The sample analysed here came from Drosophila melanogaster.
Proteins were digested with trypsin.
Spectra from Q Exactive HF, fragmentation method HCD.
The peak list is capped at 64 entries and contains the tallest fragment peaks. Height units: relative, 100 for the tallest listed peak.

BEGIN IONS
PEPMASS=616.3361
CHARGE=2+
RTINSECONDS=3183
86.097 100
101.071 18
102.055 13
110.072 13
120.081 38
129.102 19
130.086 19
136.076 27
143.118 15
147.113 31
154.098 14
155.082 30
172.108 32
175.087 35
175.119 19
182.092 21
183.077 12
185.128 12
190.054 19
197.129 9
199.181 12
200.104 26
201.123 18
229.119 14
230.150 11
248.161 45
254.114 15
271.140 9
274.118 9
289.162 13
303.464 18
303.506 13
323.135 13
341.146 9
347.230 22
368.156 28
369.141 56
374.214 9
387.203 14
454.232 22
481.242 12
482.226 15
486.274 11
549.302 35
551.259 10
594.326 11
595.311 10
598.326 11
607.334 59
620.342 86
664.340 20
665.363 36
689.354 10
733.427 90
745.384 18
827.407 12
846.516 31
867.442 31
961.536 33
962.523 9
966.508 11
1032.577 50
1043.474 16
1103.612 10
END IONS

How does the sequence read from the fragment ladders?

Precursor m/z = 616.3361, charge = 2+, neutral mass = 1230.658 Da.

y ions: C-terminus first, starting mass water plus a proton (19.018):
y1 147.113: +128.095 = K
y2 248.161: +101.048 = T
y3 347.230: +99.069 = V
y 549.302: +202.072 = a gap that could be A + M, or C + V, or D + S
y 620.342: +71.040 = A
y 733.427: +113.085 = L/I
y 846.516: +113.089 = L/I
y 961.536: +115.020 = D
y 1032.577: +71.041 = A
y 1103.612: +71.035 = A
Gap from the last y ion to MH+: 128.05 = Q

b series, read from the N-terminus, starting from a proton (1.007):
b2 200.104: +199.097 = a gap that could be A + Q
b3 271.140: +71.036 = A

The steps fix QAADLLA<gap 202.072>VTK, where a mass stands for residues that they leave open. L stands for leucine or isoleucine, which have the same mass.

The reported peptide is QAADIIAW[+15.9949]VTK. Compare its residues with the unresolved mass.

202.072 Da is W[+15.9949], whose residues add up to 202.074.
Peptide mass: 1230.661 Da (calculated).

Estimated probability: 90%
Labelled peaks: 147.11 [y1] | 248.16 [y2] | 347.23 [y3] | 549.30 [y4] | 620.34 [y5] | 733.43 [y6] | 846.52 [y7] | 961.54 [y8] | 1032.58 [y9] | 1103.61 [y10] | 200.10 [b2] | 271.14 [b3] | 129.10 [y1-H2O] | 130.09 [y1-NH3] | 230.15 [y2-H2O] | 182.09 [b2-H2O] | 183.08 [b2-NH3] | 254.11 [b3-NH3] | 368.16 [b4-H2O] | 369.14 [b4-NH3] | 481.24 [b5-H2O] | 482.23 [b5-NH3] | 594.33 [b6-H2O] | 595.31 [b6-NH3] | 665.36 [b7-H2O] | 867.44 [b8-H2O] | 966.51 [b9-H2O] | 101.07 [a1] | 172.11 [a2] | 607.33 [parent-H2O^2] | 185.13 [internal-IA] | 201.12 [internal-VT] | 229.12 [internal-DI] | 274.12 [internal-AW[+15.9949]] | 387.20 [internal-IAW[+15.9949]] | 486.27 [internal-IAW[+15.9949]V] | 86.10 [imm. L/I]